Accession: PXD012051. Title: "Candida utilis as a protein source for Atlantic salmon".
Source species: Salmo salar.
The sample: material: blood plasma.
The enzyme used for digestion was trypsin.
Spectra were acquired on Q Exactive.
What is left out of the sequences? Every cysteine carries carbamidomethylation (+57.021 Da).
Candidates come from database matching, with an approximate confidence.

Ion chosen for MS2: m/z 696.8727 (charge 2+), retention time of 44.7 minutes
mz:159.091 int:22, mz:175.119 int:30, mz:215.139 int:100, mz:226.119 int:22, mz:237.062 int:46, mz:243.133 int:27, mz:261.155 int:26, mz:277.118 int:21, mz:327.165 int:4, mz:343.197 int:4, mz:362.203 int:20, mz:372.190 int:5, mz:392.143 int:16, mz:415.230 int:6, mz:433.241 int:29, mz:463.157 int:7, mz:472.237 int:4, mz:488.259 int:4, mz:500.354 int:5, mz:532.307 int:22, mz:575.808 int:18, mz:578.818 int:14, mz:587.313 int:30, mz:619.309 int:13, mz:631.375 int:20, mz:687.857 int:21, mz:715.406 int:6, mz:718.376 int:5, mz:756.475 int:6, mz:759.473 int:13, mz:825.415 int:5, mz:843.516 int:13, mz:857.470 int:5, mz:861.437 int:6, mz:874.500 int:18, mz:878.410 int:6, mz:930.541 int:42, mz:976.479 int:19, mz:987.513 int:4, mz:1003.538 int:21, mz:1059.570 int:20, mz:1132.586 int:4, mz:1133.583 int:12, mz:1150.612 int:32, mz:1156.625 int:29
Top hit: EIFEDKVVATNK, probability 0.99
Modified residues: none | Molecular formula: C62H101N15O21 | Monoisotopic mass: 1391.7296 Da | Matched intensity: 56% | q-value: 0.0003 | Protein match: Complement C3 (LOC106605128, A0ABM3ETF7) | Protein positions: 165-176 | Protein's organism: Salmo salar | Precursor neutral mass: 1391.731 Da | Order not fixed by the main ion series: E1-I2, N11-K12
Ions assigned:
215.139,a2
243.133,b2
261.155,y2
277.118,internal FE
343.197,internal DKV
362.203,y3
372.190,b3-H2O
392.143,internal FED
415.230,y4-H2O
433.241,y4
472.237,b8-NH3^2
532.307,y5
575.808,y10^2
631.375,y6
687.857,precursor-H2O^2
759.473,y7
857.470,y8-NH3
861.437,b7
874.500,y8
1003.538,y9
1132.586,b10
1133.583,y10-NH3
1150.612,y10